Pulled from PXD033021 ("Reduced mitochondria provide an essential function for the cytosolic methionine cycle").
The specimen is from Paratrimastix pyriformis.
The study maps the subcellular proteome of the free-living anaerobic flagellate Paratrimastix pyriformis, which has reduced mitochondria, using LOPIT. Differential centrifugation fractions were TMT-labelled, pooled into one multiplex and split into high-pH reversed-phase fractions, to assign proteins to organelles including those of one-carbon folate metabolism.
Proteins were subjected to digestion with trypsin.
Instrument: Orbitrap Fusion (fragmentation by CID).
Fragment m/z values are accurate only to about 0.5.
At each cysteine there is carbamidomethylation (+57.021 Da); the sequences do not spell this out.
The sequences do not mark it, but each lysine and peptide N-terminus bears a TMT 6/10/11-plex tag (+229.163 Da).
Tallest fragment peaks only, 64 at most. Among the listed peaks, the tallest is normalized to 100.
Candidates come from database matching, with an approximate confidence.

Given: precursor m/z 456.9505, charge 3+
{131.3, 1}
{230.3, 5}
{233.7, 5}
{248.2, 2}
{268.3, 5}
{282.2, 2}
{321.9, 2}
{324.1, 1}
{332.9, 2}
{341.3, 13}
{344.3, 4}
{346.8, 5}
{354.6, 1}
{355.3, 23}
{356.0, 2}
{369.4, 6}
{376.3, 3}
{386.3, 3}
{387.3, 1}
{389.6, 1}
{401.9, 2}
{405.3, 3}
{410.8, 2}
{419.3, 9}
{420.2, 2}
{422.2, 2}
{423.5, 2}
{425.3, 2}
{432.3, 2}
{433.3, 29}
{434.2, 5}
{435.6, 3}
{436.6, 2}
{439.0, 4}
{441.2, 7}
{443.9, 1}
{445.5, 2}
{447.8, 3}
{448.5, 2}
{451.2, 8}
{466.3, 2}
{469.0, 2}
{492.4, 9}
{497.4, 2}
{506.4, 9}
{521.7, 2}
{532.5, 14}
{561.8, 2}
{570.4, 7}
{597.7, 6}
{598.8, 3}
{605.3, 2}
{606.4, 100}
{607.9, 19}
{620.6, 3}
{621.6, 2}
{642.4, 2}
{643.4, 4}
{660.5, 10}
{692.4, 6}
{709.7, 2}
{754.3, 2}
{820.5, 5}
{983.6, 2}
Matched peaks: 376.3: y(1) | 433.3: y(2) | 532.5: y(3) | 660.5: y(4) | 492.4: y(7)++ | 386.3: b(1) | 355.3: b(4)++ | 419.3: b(5)++ | 469.0: b(6)++ | 451.2: precursor-H2O+++ | 434.2: y(2) 13C
Proposed sequence: RPPEQVGK 0.99
Formula: C55[13C]8H107N15[15N]2O16
Error: +0.4 ppm
Backbone bonds with an ion: 5 of 7
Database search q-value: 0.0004
From protein: Cilia-and flagella-associated protein 96 (PAPYR_1457, A0ABQ8URP6)
Residues: 138-145
Organism: Paratrimastix pyriformis
Observed mass: 1367.830 Da
Order not fixed by the main ion series: P2-E4